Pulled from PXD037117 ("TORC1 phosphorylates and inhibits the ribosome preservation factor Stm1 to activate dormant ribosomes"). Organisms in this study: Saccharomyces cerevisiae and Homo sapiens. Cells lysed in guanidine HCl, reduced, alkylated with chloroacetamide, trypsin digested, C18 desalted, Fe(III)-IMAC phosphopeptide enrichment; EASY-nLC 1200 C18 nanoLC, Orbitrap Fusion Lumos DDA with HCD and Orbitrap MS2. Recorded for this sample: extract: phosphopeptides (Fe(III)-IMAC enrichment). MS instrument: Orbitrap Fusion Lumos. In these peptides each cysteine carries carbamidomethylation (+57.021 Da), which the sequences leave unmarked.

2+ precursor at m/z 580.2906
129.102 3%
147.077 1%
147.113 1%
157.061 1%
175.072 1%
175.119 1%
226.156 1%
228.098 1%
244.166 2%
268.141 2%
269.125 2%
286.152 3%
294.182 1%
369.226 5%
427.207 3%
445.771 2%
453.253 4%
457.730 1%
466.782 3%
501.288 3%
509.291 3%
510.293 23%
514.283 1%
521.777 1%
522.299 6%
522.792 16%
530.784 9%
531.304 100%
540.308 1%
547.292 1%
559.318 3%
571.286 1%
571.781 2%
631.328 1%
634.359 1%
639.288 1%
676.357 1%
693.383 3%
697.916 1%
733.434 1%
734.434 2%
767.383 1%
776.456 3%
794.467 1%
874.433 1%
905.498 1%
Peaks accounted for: 175.119 y1 +R, 369.226 y3 +PP, 874.433 y7, 286.152 b2 +ER, 776.456 y7-H3PO4, 466.782 y8-H3PO4 2+, 268.141 b2-H2O, 269.125 b2-NH3, 693.383 b6-H3PO4, 531.304 precursor-H3PO4 2+, 571.286 precursor-H2O 2+, 571.781 precursor-NH3 2+
Potential peptides:
1) ERPART(ph)PPR, probability 0.99
Mass error: +0.6 ppm
Explained intensity: 55%
Neutral mass: 1158.567 Da
Residues whose order the peaks leave open: E1-R2, P3-T6